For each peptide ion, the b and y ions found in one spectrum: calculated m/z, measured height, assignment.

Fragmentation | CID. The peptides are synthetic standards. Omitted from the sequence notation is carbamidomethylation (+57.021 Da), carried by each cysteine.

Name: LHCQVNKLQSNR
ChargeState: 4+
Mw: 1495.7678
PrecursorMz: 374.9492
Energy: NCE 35
mz: [126.079, 145.085, 175.119, 188.601, 206.094, 249.149, 251.150, 252.630, 270.123, 287.163, 289.162, 294.153, 309.172, 319.658, 320.186, 331.848, 362.872, 376.194, 411.181, 430.241, 440.727, 479.775, 497.269, 504.252, 539.240, 543.804, 561.298, 617.337, 638.308, 692.349, 745.432, 752.351, 880.446]
intensity: [1, 1, 2, 1, 1, 1, 5, 1, 5, 1, 2, 1, 1, 9, 11, 1, 6, 1, 3, 100, 1, 22, 4, 3, 16, 1, 1, 2, 1, 1, 1, 1, 1]
assignment: ["b2^2+", "y2^2+", "y1", "y3^2+", "b3^2+", "y6^3+", "b2", "y4^2+", "b4^2+", "y7^3+", "y2", "b7^3+", "y5^2+", "b5^2+", "y8^3+", "b8^3+", "y9^3+", "y3", "b3", "y7^2+", "b7^2+", "y8^2+", "b8^2+", "y4", "b4", "y9^2+", "b9^2+", "y5", "b5", "y11^2+", "y6", "b6", "b7"]

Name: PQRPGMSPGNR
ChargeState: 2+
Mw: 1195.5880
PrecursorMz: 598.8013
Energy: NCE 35
mz: [175.119, 226.119, 289.162, 331.158, 346.183, 377.687, 382.220, 408.195, 426.213, 443.236, 454.724, 479.272, 486.246, 511.745, 530.268, 536.294, 550.275, 661.309, 667.334, 718.330, 754.366, 815.383, 851.419, 908.441, 971.484, 1022.484, 1099.542]
intensity: [7, 15, 2, 4, 1, 2, 36, 6, 10, 13, 2, 2, 15, 8, 13, 8, 14, 2, 10, 6, 12, 100, 2, 9, 5, 20, 2]
assignment: ["y1", "b2", "y2", "y6^2+", "y3", "b7^2+", "b3", "y8^2+", "b8^2+", "y4", "b9^2+", "b4", "y9^2+", "b10^2+", "y5", "b5", "y10^2+", "y6", "b6", "y7", "b7", "y8", "b8", "b9", "y9", "b10", "y10"]

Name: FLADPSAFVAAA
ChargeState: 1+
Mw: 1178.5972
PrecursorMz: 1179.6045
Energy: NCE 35
mz: [447.224, 478.266, 544.277, 631.309, 636.335, 702.346, 733.388, 848.415, 849.414, 919.452, 948.483, 1019.520, 1032.536, 1090.557]
intensity: [1, 1, 1, 4, 1, 11, 18, 2, 26, 2, 66, 61, 1, 100]
assignment: ["b4", "y5", "b5", "b6", "y7", "b7", "y8", "y9", "b8", "y10", "b9", "b10", "y11", "b11"]

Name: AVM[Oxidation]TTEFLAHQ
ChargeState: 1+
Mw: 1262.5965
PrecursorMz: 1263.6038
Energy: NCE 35
mz: [355.172, 419.196, 468.257, 520.244, 615.325, 649.286, 744.367, 796.355, 845.415, 909.439, 946.463, 980.476, 1093.498, 1117.535, 1192.567]
intensity: [1, 1, 7, 1, 17, 2, 5, 8, 16, 19, 9, 39, 5, 100, 1]
assignment: ["y3", "b4", "y4", "b5", "y5", "b6", "y6", "b7", "y7", "b8", "y8", "b9", "y9", "b10", "y10"]

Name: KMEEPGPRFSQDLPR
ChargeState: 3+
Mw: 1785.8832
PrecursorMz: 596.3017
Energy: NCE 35
mz: [175.119, 193.132, 195.096, 260.143, 272.172, 308.144, 358.190, 385.181, 385.256, 389.185, 463.232, 500.283, 518.228, 558.301, 580.282, 615.281, 628.341, 635.339, 644.311, 672.302, 699.860, 701.825, 715.373, 758.367, 764.381, 769.355, 806.893, 829.901, 862.442, 925.456, 1018.543, 1072.524, 1115.596, 1159.556, 1172.617, 1269.670]
intensity: [2, 1, 1, 1, 1, 1, 1, 22, 22, 1, 1, 6, 7, 3, 4, 1, 1, 82, 1, 1, 14, 13, 2, 3, 43, 1, 1, 100, 2, 1, 1, 1, 1, 1, 1, 1]
assignment: ["y1", "y3^2+", "b3^2+", "b2", "y2", "b5^2+", "y6^2+", "b7^2+", "y3", "b3", "b8^2+", "y4", "b4", "y9^2+", "b10^2+", "b5", "y5", "y11^2+", "b11^2+", "b6", "y12^2+", "b12^2+", "y6", "b13^2+", "y13^2+", "b7", "b14^2+", "y14^2+", "y7", "b8", "y8", "b9", "y9", "b10", "y10", "y11"]

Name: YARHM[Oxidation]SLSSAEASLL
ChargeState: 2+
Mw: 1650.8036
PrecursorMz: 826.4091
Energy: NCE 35
mz: [235.108, 245.186, 332.218, 391.209, 403.255, 438.213, 481.729, 525.245, 528.268, 532.298, 560.764, 603.335, 625.285, 631.308, 660.804, 675.303, 690.367, 704.320, 709.359, 744.877, 760.862, 762.335, 777.399, 875.419, 890.483, 962.451, 977.515, 1049.483, 1120.520, 1124.550, 1249.563, 1261.609, 1320.600, 1407.632, 1417.710]
intensity: [1, 1, 1, 4, 1, 1, 1, 1, 5, 2, 5, 2, 35, 1, 51, 7, 5, 93, 3, 2, 100, 8, 4, 15, 1, 6, 1, 3, 10, 2, 9, 3, 5, 2, 1]
assignment: ["b2", "y2", "y3", "b3", "y4", "b7^2+", "b8^2+", "b9^2+", "b4", "y5", "b10^2+", "y6", "b11^2+", "y12^2+", "b12^2+", "b5", "y7", "b13^2+", "y13^2+", "y14^2+", "b14^2+", "b6", "y8", "b7", "y9", "b8", "y10", "b9", "b10", "y11", "b11", "y12", "b12", "b13", "y13"]

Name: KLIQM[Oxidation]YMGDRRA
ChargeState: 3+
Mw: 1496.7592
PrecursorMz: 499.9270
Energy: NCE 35
mz: [178.139, 201.632, 242.168, 242.186, 246.156, 259.146, 287.656, 353.177, 355.270, 402.257, 434.708, 483.329, 491.248, 508.226, 517.284, 548.762, 572.255, 574.306, 626.812, 628.797, 630.364, 685.339, 705.346, 793.428, 868.409, 1015.445, 1096.517]
intensity: [1, 16, 3, 3, 1, 1, 1, 1, 2, 6, 1, 1, 4, 4, 1, 1, 16, 1, 1, 76, 1, 100, 2, 1, 1, 1, 4]
assignment: ["b3^2+", "y3^2+", "b4^2+", "b2", "y2", "y4^2+", "y5^2+", "y6^2+", "b3", "y3", "y7^2+", "b4", "b8^2+", "y8^2+", "y4", "b9^2+", "y9^2+", "y5", "b10^2+", "y10^2+", "b5", "y11^2+", "y6", "b6", "y7", "y8", "b9"]

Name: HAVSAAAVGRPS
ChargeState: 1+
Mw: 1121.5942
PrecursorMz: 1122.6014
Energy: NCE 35
mz: [359.204, 416.225, 466.241, 515.294, 537.278, 586.331, 608.315, 657.368, 707.383, 728.405, 764.405, 815.437, 914.505, 920.506, 985.543, 1017.559]
intensity: [2, 1, 3, 4, 21, 3, 26, 8, 54, 7, 14, 6, 6, 100, 6, 14]
assignment: ["y3", "y4", "b5", "y5", "b6", "y6", "b7", "y7", "b8", "y8", "b9", "y9", "y10", "b10", "y11", "b11"]

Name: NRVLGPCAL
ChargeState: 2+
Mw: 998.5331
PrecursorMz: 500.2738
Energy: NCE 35
mz: [203.139, 242.156, 271.151, 319.193, 363.170, 370.220, 399.208, 434.727, 443.252, 460.222, 483.304, 517.244, 540.325, 630.328, 637.378, 729.396, 797.409, 868.446, 885.497]
intensity: [8, 1, 4, 1, 2, 10, 5, 100, 2, 11, 51, 30, 10, 9, 1, 7, 9, 6, 1]
assignment: ["y2", "b4^2+", "b2", "b6^2+", "y3", "b3", "b7^2+", "b8^2+", "y8^2+", "y4", "b4", "y5", "b5", "y6", "b6", "y7", "b7", "b8", "y8"]

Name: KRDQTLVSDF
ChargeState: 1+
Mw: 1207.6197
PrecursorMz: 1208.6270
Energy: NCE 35
mz: [400.230, 467.214, 528.289, 580.298, 629.337, 681.345, 742.421, 809.404, 841.489, 924.431, 928.521, 1043.548, 1080.532]
intensity: [2, 1, 1, 1, 1, 1, 1, 1, 2, 1, 2, 100, 4]
assignment: ["b3", "y4", "b4", "y5", "b5", "y6", "b6", "y7", "b7", "y8", "b8", "b9", "y9"]

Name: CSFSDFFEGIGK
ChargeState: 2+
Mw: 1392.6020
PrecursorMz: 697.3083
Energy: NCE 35
mz: [204.134, 248.070, 317.218, 374.240, 395.138, 399.213, 456.727, 482.170, 500.243, 503.282, 573.777, 597.197, 617.293, 650.351, 744.266, 797.419, 891.334, 912.446, 999.478, 1020.377, 1077.398, 1146.547, 1190.482, 1233.579, 1247.504]
intensity: [11, 12, 10, 22, 28, 7, 5, 12, 7, 31, 46, 35, 4, 43, 11, 52, 15, 42, 96, 8, 8, 100, 44, 5, 15]
assignment: ["y2", "b2", "y3", "y4", "b3", "y7^2+", "y8^2+", "b4", "y9^2+", "y5", "y10^2+", "b5", "y11^2+", "y6", "b6", "y7", "b7", "y8", "y9", "b8", "b9", "y10", "b10", "y11", "b11"]

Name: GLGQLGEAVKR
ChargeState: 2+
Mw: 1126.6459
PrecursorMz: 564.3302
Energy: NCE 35
mz: [171.113, 175.119, 228.134, 301.685, 303.214, 330.195, 356.193, 386.737, 402.282, 450.767, 469.277, 473.319, 477.274, 479.277, 526.298, 535.819, 602.362, 655.341, 659.383, 726.378, 772.468, 825.446, 900.526, 953.541, 957.548]
intensity: [4, 6, 2, 1, 7, 1, 6, 5, 6, 4, 9, 20, 1, 64, 2, 5, 11, 2, 100, 2, 51, 4, 3, 2, 12]
assignment: ["b2", "y1", "b3", "y5^2+", "y2", "y6^2+", "b4", "y7^2+", "y3", "y8^2+", "b5", "y4", "b10^2+", "y9^2+", "b6", "y10^2+", "y5", "b7", "y6", "b8", "y7", "b9", "y8", "b10", "y9"]

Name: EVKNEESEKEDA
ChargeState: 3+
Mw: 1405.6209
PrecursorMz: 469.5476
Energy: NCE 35
mz: [179.110, 205.082, 229.118, 236.132, 296.135, 300.653, 334.124, 339.651, 365.174, 404.172, 408.690, 462.219, 473.212, 537.259, 589.762, 591.262, 600.299, 601.780, 639.296, 659.294, 678.294, 729.341, 807.337, 816.373, 1073.511]
intensity: [1, 6, 1, 1, 5, 1, 4, 46, 3, 5, 3, 15, 1, 1, 6, 30, 3, 3, 1, 11, 100, 2, 2, 1, 1]
assignment: ["b3^2+", "y2", "b2", "b4^2+", "y5^2+", "b5^2+", "y3", "y6^2+", "b6^2+", "y7^2+", "b7^2+", "y4", "b8^2+", "b9^2+", "y10^2+", "y5", "b5", "b10^2+", "y11^2+", "b11^2+", "y6", "b6", "y7", "b7", "b9"]

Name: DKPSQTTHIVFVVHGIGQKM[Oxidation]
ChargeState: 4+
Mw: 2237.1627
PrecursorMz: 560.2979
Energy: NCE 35
mz: [166.053, 171.095, 240.118, 244.129, 294.148, 299.147, 325.171, 329.164, 341.182, 369.865, 377.871, 393.700, 422.207, 428.214, 443.234, 448.217, 448.588, 451.910, 479.228, 492.768, 494.275, 504.759, 530.619, 549.626, 554.293, 566.303, 587.321, 592.312, 606.328, 615.837, 627.828, 633.337, 649.334, 657.320, 665.688, 672.379, 677.362, 691.713, 708.386, 726.896, 740.908, 758.368, 786.393, 791.432, 795.425, 841.956, 880.478, 885.461, 895.427, 905.985, 908.989, 949.501, 973.018, 984.530, 998.028, 1008.511, 1107.579, 1131.598, 1230.666, 1254.648, 1343.750, 1353.716, 1452.785, 1646.865]
intensity: [7, 4, 4, 30, 13, 2, 4, 3, 3, 3, 2, 36, 9, 8, 14, 30, 30, 9, 42, 17, 64, 43, 71, 36, 4, 23, 19, 25, 20, 49, 31, 55, 100, 14, 19, 67, 53, 69, 12, 62, 25, 16, 20, 14, 5, 15, 11, 5, 8, 27, 5, 20, 9, 2, 1, 1, 1, 2, 1, 1, 1, 1, 1, 1]
assignment: ["y1", "b3^2+", "y4^2+", "b2", "y2", "b8^3+", "y6^2+", "b6^2+", "b3", "b10^3+", "y10^3+", "y7^2+", "y3", "b4", "y8^2+", "b8^2+", "y12^3+", "b12^3+", "y4", "y9^2+", "y13^3+", "b9^2+", "b14^3+", "b15^3+", "b10^2+", "y10^2+", "b16^3+", "y5", "b17^3+", "y11^2+", "b11^2+", "y17^3+", "y6", "b6", "y18^3+", "y12^2+", "b12^2+", "b19^3+", "y19^3+", "b13^2+", "y13^2+", "b7", "y7", "y14^2+", "b14^2+", "y15^2+", "b16^2+", "y8", "b8", "y16^2+", "b17^2+", "y17^2+", "b18^2+", "y9", "y18^2+", "b9", "b10", "y10", "y11", "b11", "y12", "b12", "b13", "b15"]